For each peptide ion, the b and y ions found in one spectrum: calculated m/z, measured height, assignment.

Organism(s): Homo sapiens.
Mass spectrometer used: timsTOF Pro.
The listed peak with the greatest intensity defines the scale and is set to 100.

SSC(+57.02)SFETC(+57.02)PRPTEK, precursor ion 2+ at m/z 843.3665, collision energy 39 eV
276.155	28	y2
335.102	38	b3
422.134	48	b4
474.256	74	y4
569.202	37	b5
630.357	27	y5
698.245	56	b6
727.410	88	y6
799.293	20	b7
887.440	76	y7
959.323	67	b8
988.488	100	y8
1117.531	65	y9
1212.477	19	b10
1264.599	31	y10
1351.631	22	y11
1410.578	23	b12

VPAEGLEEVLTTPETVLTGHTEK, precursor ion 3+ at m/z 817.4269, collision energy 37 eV
268.166	19	b3
377.203	5	y3
393.211	24	y7 2+
397.208	13	b4
454.230	32	b5
514.262	16	y4
557.791	22	y10 2+
567.314	29	b6
571.283	25	y5
606.317	100	y11 2+
656.841	38	y12 2+
672.331	73	y6
696.356	26	b7
707.365	23	y13 2+
763.907	45	y14 2+
785.415	25	y7
813.441	22	y15 2+
825.399	33	b8
877.962	34	y16 2+
884.484	32	y8
924.467	34	b9
942.483	25	y17 2+
985.531	47	y9
1037.539	26	b20 2+
1037.551	56	b10
1088.063	31	b21 2+
1211.627	33	y11
1239.647	19	b12
1312.674	13	y12
1336.699	30	b13
1413.722	29	y13

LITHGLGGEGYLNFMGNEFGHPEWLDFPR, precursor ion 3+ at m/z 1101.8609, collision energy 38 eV
272.172	21	y2
419.240	21	y3
465.282	44	b4
522.303	21	b5
598.796	33	y9 2+
627.307	36	y10 2+
635.388	9	b6
663.346	41	b13 2+
700.841	18	y11 2+
916.415	53	y15 2+
1059.526	36	y8
1098.558	32	b11
1103.512	100	y18 2+
1123.028	33	b21 2+
1171.555	17	b22 2+
1211.642	49	b12
1213.555	17	y20 2+
1391.640	25	y24 2+
1420.150	35	y25 2+
1516.705	18	b27 2+
1529.717	21	y12

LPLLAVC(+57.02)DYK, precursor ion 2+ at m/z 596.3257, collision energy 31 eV
211.144	27	b2
310.176	44	y2
324.228	49	b3
425.203	24	y3
437.312	23	b4
508.349	18	b5
585.234	37	y4
607.418	10	b6
684.302	29	y5
755.339	100	y6
767.448	15	b7
868.423	53	y7
882.475	5	b8
981.507	14	y8
1045.539	18	b9
1078.560	17	y9

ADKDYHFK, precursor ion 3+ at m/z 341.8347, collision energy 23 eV
294.181	43	y2
297.132	99	b5 2+
419.216	70	y6 2+
430.193	14	b4
431.240	100	y3
594.303	52	y4
709.330	74	y5

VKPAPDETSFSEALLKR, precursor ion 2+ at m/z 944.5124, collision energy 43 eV
303.214	49	y2
396.261	65	b4
416.298	29	y3
529.382	54	y4
600.419	16	y5
608.340	75	b6
729.462	46	y6
737.383	69	b7
816.494	100	y7
838.430	29	b8
1050.594	27	y9
1151.642	16	y10
1492.764	12	y13
1563.801	32	y14

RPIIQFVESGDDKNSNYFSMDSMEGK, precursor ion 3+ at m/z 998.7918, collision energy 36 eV
442.678	15	y8 2+
464.217	49	y4
551.249	56	y5
666.276	100	y6
743.388	81	b13 2+
755.456	40	b6
800.410	62	b14 2+
819.350	29	y14 2+
854.525	19	b7
876.864	69	y15 2+
884.349	32	y8
1006.404	33	y18 2+
1031.417	33	y9
1099.529	15	b19 2+

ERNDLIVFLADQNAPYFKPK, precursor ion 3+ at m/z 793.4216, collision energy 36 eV
244.166	80	y2
314.656	51	b5 2+
371.198	51	b6 2+
372.261	10	y3
400.194	23	b3
420.732	59	b7 2+
482.766	10	y8 2+
494.267	45	b8 2+
515.221	23	b4
519.329	28	y4
546.795	51	y9 2+
550.809	44	b9 2+
586.327	26	b10 2+
604.309	41	y10 2+
628.305	39	b5
639.828	42	y11 2+
696.370	45	y12 2+
741.389	70	b6
779.445	100	y6
800.410	41	b14 2+
840.457	72	b7
850.482	43	y7
964.525	62	y8
987.526	52	b8
1100.610	38	b9
1171.647	43	b10
1207.611	34	y10
1278.648	11	y11
1286.674	47	b11

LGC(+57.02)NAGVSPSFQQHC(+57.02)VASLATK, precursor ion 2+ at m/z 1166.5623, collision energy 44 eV
319.198	100	y3
519.314	12	y5
689.419	57	y7
759.345	33	b8
1114.567	12	y10

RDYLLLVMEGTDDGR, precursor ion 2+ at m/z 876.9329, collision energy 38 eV
232.140	24	y2
347.167	22	y3
548.283	55	b4
620.263	73	y6
661.367	65	b5
749.306	71	y7
774.451	49	b6
873.519	55	b7
880.346	100	y8
1004.560	25	b8